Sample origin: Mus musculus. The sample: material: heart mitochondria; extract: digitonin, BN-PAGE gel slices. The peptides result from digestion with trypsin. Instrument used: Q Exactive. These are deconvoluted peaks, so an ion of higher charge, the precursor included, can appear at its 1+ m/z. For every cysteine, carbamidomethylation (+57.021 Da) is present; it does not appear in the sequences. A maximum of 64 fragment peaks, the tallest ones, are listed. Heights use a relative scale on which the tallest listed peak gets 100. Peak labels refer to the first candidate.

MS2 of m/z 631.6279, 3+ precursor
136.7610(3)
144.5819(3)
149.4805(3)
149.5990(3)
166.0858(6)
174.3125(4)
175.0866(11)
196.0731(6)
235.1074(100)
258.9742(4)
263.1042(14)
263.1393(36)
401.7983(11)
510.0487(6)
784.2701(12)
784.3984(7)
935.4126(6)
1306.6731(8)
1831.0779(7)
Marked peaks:
166.0858: y1
235.1074: a2
263.1042: b2
263.1393: y2
Candidate sequences:
#1 DFSSVFQYLREEEPF (60%)